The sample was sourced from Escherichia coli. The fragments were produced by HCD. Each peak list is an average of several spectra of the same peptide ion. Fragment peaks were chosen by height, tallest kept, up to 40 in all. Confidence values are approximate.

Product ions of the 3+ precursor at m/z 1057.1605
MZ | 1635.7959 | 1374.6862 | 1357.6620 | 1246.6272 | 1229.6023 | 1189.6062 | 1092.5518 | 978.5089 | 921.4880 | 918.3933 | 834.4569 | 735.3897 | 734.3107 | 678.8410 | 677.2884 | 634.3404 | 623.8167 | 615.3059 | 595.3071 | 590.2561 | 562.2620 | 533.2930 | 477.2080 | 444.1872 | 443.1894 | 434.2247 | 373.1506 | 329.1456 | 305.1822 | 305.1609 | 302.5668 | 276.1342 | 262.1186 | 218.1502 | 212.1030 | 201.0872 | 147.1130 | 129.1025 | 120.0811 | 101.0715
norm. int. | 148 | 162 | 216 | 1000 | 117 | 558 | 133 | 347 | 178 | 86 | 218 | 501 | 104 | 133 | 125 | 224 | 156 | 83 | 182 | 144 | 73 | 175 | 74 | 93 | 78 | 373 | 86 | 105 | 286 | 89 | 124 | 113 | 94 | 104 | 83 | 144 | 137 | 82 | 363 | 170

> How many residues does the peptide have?
33 residues long.

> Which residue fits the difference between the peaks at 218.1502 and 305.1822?
The separation is 87.0320, consistent with serine (S) at residue mass 87.0320.

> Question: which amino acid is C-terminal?
Lysine, i.e. K.

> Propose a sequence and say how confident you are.
AEQGGFSGPSTTQSQAGGFQGPNGSVTTVESAK - secure

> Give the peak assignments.
mz,ion
101.07,Q immonium
120.08,F immonium
129.10,y1-H2O
147.11,y1
201.09,b2
212.10,int PN
218.15,y2
262.12,int GGF
276.13,int FQ
305.18,y3
329.15,b3
434.22,y4
443.19,b5
533.29,y5
562.26,a6
590.26,b6
595.31,y12 2+
615.31,y13-NH3 2+
623.82,y13 2+
634.34,y6
677.29,b7
678.84,y14-H2O 2+
734.31,b8
735.39,y7
834.46,y8
918.39,b10
921.49,y9
978.51,y10
1092.55,y11
1189.61,y12
1229.60,y13-NH3
1246.63,y13
1357.66,y14-NH3
1374.69,y14
1635.80,y17

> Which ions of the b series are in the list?
b2, b3, b5, b6, b7, b8 and b10.

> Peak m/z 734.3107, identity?
The ion at m/z 734.3107 is b8, corresponding to the first 8 residues (AEQGGFSG), charge 1+.

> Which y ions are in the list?
y1, y2, y3, y4, y5, y6, y7, y8, y9, y10, y11, y12, y13, y14 and y17.